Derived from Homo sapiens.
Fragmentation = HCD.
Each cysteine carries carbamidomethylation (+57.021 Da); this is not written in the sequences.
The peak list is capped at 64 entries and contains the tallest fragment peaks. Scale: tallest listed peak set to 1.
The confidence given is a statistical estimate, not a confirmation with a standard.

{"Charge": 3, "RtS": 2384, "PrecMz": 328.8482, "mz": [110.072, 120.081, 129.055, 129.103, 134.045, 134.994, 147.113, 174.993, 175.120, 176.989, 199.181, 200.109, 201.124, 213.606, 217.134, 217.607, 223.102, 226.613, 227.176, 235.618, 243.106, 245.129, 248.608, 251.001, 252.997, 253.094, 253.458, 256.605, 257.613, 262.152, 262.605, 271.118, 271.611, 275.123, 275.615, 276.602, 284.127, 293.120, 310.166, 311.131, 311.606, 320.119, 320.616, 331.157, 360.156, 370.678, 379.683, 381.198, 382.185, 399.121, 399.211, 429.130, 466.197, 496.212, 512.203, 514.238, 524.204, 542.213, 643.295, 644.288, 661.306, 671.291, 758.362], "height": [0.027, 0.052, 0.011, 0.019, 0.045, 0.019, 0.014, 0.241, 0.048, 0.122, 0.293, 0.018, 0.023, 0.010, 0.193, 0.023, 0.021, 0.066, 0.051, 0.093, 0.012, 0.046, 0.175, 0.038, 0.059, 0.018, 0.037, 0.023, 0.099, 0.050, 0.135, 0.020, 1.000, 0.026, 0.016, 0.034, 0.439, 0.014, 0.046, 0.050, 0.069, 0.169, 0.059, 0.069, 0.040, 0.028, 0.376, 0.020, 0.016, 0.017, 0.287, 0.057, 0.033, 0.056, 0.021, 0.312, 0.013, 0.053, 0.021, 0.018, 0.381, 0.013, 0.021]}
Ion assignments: 110.072 immonium H; 120.081 immonium F; 175.120 y1+; 199.181 a2+; 200.109 y3++; 227.176 b2+; 253.458 y6+++; 262.152 y2+; 331.157 y5++; 360.156 internal PFD; 370.678 y6-H2O++; 379.683 y6++; 381.198 y3-H2O+; 382.185 y3-NH3+; 399.211 y3+; 514.238 y4+; 643.295 y5-H2O+; 661.306 y5+; 758.362 y6+
Best hit: ILPFDHSR
Posterior probability: 99%
Mods: none | Calculated mass: 983.5189 Da | Precursor error: +4.0 ppm | Matched intensity: 37% | Precursor neutral mass: 983.523 Da | Order not fixed by the main ion series: none